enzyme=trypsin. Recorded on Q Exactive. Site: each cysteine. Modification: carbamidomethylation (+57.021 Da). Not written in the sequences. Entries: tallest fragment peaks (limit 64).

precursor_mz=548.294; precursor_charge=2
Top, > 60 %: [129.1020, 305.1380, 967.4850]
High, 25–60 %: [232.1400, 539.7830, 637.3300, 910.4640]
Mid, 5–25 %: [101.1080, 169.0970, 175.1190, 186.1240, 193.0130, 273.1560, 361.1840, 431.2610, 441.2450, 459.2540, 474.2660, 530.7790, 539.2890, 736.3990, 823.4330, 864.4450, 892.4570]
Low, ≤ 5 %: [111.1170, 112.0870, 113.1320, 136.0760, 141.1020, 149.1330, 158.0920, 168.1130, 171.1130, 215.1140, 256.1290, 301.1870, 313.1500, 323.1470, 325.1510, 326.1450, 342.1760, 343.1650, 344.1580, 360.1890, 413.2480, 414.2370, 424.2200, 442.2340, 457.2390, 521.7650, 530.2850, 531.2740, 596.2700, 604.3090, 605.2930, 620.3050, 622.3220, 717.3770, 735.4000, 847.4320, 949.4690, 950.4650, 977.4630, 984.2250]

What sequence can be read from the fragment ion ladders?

Given a precursor m/z of 548.294 and a charge of 2+, the neutral mass equals 1094.573 Da.

y series read C-terminus first; origin at water plus a proton (19.018):
y1 175.1190: +156.1012 = R
y2 232.1400: +57.0210 = G
y3 361.1840: +129.0440 = E
y4 474.2660: +113.0820 = L/I
y5 637.3300: +163.0640 = Y
y6 736.3990: +99.0690 = V
y7 823.4330: +87.0340 = S
y8 910.4640: +87.0310 = S
y9 967.4850: +57.0210 = G
The last y ion falls 128.10 short of MH+, which corresponds to K

b ladder (N-terminus first), start = proton (1.007):
b2 186.1240: +185.1167 = a gap (could be G + K, in either order)
b3 273.1560: +87.0320 = S
b4 360.1890: +87.0330 = S
b5 459.2540: +99.0650 = V
b6 622.3220: +163.0680 = Y
b7 735.4000: +113.0780 = L/I
b8 864.4450: +129.0450 = E
From the last b ion to the whole peptide (MH+, less water): 213.13 = a gap (could be G + R, or N + V, in either order)

Result: KGSSVYIEGR, 1094.572 Da (calculated). The mass differences alone cannot distinguish L from I.

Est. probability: 0.99
Peaks accounted for: 101.1080 is a1, 112.0870 is imm(R-NH3), 136.0760 is imm(Y), 158.0920 is y1-NH3, 168.1130 is b2-H2O, 169.0970 is b2-NH3, 175.1190 is y1, 186.1240 is b2, 215.1140 is y2-NH3, 232.1400 is y2, 256.1290 is b3-NH3, 273.1560 is b3, 342.1760 is b4-H2O, 343.1650 is b4-NH3, 344.1580 is y3-NH3, 360.1890 is b4, 361.1840 is y3, 424.2200 is b8-NH3(2+), 431.2610 is a5, 441.2450 is b5-H2O, 442.2340 is b5-NH3, 457.2390 is y4-NH3, 459.2540 is b5, 474.2660 is y4, 539.2890 is precursor-H2O(2+), 539.7830 is precursor-NH3(2+), 604.3090 is b6-H2O, 605.2930 is b6-NH3, 620.3050 is y5-NH3, 622.3220 is b6, 637.3300 is y5, 735.4000 is b7, 736.3990 is y6, 823.4330 is y7, 864.4450 is b8, 892.4570 is y8-H2O, 910.4640 is y8, 949.4690 is y9-H2O, 950.4650 is y9-NH3, 967.4850 is y9